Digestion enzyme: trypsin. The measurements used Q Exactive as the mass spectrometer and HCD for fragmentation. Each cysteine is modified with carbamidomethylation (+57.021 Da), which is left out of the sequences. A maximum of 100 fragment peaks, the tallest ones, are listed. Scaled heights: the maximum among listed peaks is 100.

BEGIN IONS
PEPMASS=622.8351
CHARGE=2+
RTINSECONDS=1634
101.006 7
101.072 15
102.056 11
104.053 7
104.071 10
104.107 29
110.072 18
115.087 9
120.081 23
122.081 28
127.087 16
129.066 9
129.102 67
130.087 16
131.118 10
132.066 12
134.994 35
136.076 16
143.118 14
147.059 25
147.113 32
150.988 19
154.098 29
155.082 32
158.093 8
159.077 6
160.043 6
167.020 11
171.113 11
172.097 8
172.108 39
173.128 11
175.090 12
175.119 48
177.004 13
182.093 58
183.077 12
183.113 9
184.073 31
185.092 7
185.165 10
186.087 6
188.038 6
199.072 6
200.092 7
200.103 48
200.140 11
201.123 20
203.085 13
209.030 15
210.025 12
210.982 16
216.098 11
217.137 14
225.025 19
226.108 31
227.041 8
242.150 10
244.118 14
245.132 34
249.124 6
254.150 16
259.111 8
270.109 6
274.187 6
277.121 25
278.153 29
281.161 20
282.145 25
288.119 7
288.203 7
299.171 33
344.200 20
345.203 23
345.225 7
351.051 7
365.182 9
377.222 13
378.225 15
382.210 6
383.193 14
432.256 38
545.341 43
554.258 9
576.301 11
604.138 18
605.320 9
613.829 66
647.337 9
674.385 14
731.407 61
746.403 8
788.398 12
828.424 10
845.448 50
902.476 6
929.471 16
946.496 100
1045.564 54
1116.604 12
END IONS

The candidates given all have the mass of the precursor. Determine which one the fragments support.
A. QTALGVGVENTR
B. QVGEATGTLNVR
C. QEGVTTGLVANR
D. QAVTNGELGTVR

Candidate D: QAVTNGELGTVR. Matches (b and y ions) = 2 for A, 3 for B, 2 for C and 12 for D.

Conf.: 0.99
What each peak is: 175.119 -> y1 | 274.187 -> y2 | 432.256 -> y4 | 545.341 -> y5 | 674.385 -> y6 | 731.407 -> y7 | 845.448 -> y8 | 946.496 -> y9 | 1045.564 -> y10 | 1116.604 -> y11 | 200.103 -> b2 | 299.171 -> b3 | 158.093 -> y1-NH3 | 828.424 -> y8-NH3 | 929.471 -> y9-NH3 | 182.093 -> b2-H2O | 183.077 -> b2-NH3 | 281.161 -> b3-H2O | 282.145 -> b3-NH3 | 382.210 -> b4-H2O | 383.193 -> b4-NH3 | 554.258 -> b6-NH3 | 101.072 -> a1 | 172.108 -> a2 | 613.829 -> precursor-H2O(2+) | 143.118 -> int(AV-CO) | 159.077 -> int(GT) | 171.113 -> int(AV) | 173.128 -> int(VT-CO) | 183.113 -> int(VT-H2O) | 201.123 -> int(VT) | 216.098 -> int(TN) | 102.056 -> imm(E)